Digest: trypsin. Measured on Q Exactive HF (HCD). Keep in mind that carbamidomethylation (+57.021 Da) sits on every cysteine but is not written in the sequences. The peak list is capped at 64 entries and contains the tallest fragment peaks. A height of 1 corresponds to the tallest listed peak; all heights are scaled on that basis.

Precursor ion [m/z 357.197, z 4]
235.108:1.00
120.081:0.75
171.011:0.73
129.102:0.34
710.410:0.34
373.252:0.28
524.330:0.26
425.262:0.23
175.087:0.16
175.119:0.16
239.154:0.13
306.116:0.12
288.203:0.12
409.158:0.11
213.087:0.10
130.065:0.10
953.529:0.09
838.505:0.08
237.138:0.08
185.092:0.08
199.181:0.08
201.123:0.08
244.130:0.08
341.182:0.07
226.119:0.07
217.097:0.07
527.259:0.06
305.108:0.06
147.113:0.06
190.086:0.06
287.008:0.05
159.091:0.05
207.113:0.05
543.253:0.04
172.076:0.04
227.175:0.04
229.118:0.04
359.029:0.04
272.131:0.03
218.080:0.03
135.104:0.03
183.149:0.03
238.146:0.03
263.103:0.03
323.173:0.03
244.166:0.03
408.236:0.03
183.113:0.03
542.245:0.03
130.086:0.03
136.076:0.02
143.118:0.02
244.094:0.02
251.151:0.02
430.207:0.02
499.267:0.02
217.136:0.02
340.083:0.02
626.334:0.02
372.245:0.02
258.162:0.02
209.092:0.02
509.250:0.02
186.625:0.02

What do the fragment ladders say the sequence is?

The precursor ion at m/z 357.197 carries charge 4+, so its neutral mass is 1424.759 Da.

We read the y series from the C-terminus, starting from water plus a proton (19.018):
y1 175.119: +156.101 = R
y2 288.203: +113.084 = L/I
y3 425.262: +137.059 = H
y4 524.330: +99.068 = V
y5 710.410: +186.080 = W
y6 838.505: +128.095 = K
y7 953.529: +115.024 = D
Step from the final y ion to the whole peptide (MH+): 472.24 = an unread stretch

Reading, N- to C-terminus: <472.24>DKWVHLR (unresolved stretches are given as masses). Any L could be I.

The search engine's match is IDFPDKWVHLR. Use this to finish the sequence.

IDFP accounts for the 472.24 gap (calc. 472.232).
Calculated mass 1424.756 Da; observed 1424.759 Da.

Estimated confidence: 99%
Interpreted peaks: 120.081 -> immonium F, 159.091 -> immonium W, 175.119 -> y1, 201.123 -> a2, 229.118 -> b2, 288.203 -> y2, 341.182 -> PDK internal, 408.236 -> y3-NH3, 425.262 -> y3, 430.207 -> DKW internal, 524.330 -> y4, 527.259 -> PDKW internal, 626.334 -> b10²⁺, 710.410 -> y5, 838.505 -> y6, 953.529 -> y7